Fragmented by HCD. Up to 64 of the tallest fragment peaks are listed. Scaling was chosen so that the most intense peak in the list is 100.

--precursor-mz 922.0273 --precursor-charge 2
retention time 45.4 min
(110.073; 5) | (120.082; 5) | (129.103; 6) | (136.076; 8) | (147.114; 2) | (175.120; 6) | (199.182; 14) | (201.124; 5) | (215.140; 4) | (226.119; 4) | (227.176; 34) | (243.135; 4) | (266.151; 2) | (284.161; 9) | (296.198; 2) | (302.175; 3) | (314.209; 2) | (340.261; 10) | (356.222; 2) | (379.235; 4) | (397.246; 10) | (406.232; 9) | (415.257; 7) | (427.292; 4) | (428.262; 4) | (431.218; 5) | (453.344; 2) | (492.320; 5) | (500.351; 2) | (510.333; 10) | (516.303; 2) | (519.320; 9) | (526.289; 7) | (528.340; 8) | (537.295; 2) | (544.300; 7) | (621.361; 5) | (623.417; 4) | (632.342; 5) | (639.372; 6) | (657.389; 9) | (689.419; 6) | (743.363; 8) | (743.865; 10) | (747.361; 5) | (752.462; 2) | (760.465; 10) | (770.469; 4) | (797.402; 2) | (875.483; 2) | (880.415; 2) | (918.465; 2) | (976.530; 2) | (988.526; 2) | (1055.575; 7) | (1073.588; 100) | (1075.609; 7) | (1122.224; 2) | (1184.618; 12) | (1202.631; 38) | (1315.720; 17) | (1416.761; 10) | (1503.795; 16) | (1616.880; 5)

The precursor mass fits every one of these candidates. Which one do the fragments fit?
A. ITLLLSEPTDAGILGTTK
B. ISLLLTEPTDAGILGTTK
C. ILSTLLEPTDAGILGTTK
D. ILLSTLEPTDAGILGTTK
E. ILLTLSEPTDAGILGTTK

Candidate D.

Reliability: 0.99
Interpreted peaks:
mz,ion
129.103,y1-H2O
147.114,y1
199.182,a2
201.124,LS internal
215.140,TL internal
227.176,b2
243.135,LE internal
296.198,LLS-H2O internal
314.209,LLS internal
340.261,b3
406.232,y4
415.257,LLST internal
427.292,b4
431.218,STLE internal
510.333,b5-H2O
519.320,y5
528.340,b5
537.295,y11 2+
623.417,b6-H2O
689.419,y7
752.462,b7-H2O
760.465,y8
770.469,b7
875.483,y9
976.530,y10
1055.575,y11-H2O
1073.588,y11
1184.618,y12-H2O
1202.631,y12
1315.720,y13
1416.761,y14
1503.795,y15
1616.880,y16